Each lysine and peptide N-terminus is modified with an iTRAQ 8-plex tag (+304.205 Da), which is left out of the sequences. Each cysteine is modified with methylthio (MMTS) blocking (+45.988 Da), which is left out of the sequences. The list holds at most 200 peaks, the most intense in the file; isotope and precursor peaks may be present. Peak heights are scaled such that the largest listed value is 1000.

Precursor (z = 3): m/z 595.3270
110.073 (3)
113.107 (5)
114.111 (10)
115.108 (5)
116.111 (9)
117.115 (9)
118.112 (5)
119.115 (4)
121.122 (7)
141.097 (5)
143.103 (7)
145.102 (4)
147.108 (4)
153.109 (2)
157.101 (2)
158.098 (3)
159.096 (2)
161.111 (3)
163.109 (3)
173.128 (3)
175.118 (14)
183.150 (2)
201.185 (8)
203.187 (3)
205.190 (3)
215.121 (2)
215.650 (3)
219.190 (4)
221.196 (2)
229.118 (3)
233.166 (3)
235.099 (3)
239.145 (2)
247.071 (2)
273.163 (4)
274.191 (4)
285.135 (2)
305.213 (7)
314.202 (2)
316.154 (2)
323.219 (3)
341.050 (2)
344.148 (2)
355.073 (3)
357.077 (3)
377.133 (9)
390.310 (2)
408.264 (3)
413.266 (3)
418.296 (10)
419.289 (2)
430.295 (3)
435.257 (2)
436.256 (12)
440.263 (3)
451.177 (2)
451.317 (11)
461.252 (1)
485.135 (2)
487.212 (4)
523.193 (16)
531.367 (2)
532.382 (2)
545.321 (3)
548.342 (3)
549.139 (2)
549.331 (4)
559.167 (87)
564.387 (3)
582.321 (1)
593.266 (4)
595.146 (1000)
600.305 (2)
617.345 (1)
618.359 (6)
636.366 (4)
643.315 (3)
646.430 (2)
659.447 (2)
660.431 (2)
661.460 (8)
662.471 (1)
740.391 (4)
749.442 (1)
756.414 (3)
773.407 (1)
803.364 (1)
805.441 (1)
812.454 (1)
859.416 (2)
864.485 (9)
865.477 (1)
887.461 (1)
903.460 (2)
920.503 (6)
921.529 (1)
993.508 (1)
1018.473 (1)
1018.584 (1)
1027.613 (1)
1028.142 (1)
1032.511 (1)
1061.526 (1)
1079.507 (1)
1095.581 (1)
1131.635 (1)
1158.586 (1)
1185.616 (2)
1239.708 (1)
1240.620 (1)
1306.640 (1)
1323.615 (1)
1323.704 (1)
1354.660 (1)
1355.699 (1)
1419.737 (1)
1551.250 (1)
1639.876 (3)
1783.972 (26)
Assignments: 113.107 [tag reporter]; 114.111 [tag reporter]; 115.108 [tag reporter]; 116.111 [tag reporter]; 117.115 [tag reporter]; 118.112 [tag reporter]; 119.115 [tag reporter]; 121.122 [tag reporter]; 175.118 [y(1)]; 215.650 [y(3)++]; 273.163 [y(4)++]; 305.213 [whole tag]; 314.202 [y(2)-NH3]; 316.154 [SLD internal]; 344.148 [LDD internal]; 408.264 [a(1)]; 413.266 [y(3)-NH3]; 430.295 [y(3)]; 436.256 [b(1)]; 545.321 [y(4)]; 549.331 [b(2)]; 618.359 [b(3)-H2O]; 636.366 [b(3)]; 643.315 [y(5)-NH3]; 749.442 [b(4)]; 756.414 [y(6)-NH3]; 805.441 [b(11)++]; 864.485 [b(5)]; 903.460 [y(7)-NH3]; 920.503 [y(7)]; 1783.972 [parent]
Hits:
  MLSLDFLDDVRR [0.99]
Modified residues: only the fixed ones
Molecular formula: C71[13C]7H130N21[15N]O23S
Theoretical neutral mass: 1782.9605 Da
Mass error: -0.7 ppm
Intensity explained: 12%
Bond coverage: 8 of 11
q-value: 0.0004
Protein's organism: Homo sapiens
Precursor neutral mass: 1782.959 Da

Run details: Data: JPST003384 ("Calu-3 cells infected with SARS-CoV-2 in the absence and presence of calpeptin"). Species of origin: Homo sapiens. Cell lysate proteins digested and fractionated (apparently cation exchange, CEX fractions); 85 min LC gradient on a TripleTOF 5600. Conditions of this sample: strain: Calu-3; material: cells. Proteins were cut into peptides with trypsin. Source instrument: TripleTOF 5600.